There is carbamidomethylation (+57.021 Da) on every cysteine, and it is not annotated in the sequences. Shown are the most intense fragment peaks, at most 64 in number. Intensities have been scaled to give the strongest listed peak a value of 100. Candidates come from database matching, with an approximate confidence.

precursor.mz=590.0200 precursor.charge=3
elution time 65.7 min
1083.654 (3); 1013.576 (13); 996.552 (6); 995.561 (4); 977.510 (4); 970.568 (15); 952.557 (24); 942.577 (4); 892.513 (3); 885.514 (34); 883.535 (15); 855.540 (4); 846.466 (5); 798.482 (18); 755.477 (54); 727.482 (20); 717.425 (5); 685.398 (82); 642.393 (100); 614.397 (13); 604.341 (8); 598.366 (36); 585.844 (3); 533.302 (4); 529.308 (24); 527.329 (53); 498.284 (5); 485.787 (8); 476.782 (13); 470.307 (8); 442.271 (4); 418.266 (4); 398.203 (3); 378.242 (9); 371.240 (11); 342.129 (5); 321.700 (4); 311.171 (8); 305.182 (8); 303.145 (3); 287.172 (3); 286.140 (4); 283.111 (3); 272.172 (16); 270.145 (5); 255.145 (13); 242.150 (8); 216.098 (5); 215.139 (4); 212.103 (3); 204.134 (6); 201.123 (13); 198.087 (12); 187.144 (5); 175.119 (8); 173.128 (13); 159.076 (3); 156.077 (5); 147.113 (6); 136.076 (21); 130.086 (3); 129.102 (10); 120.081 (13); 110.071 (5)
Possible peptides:
* RISTALIQSLSAGVVPR - 0.99
PTMs: none
Calculated monoisotopic mass: 1767.0367 Da
Share of listed intensity explained: 78%
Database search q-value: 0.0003
Order not fixed by the main ion series: R1-A5
Ion assignments:
SA internal 159.076
y1+ 175.119
QS-H2O internal 198.087
QS internal 216.098
IQ internal 242.150
y2-NH3+ 255.145
y2+ 272.172
b6++ 321.700
y3+ 371.240
b7++ 378.242
b8++ 442.271
y4+ 470.307
b9-H2O++ 476.782
b9++ 485.787
y10-H2O++ 498.284
y5+ 527.329
b5+ 529.308
b11++ 585.844
y6+ 598.366
a6+ 614.397
b6+ 642.393
y7+ 685.398
a7+ 727.482
b7+ 755.477
y8+ 798.482
a8+ 855.540
b8+ 883.535
y9+ 885.514
a9+ 942.577
b9-H2O+ 952.557
b9+ 970.568
y10-H2O+ 995.561
y10-NH3+ 996.552
y10+ 1013.576
b10+ 1083.654
Likely also present: SLMELAASISR [z=2] - b2+ 201.123, y5+ 533.302, y6+ 604.341, y7+ 717.425, y8+ 846.466, y9+ 977.510

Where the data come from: The protease used was trypsin. Instrument: Orbitrap Exploris 480; fragmentation: HCD.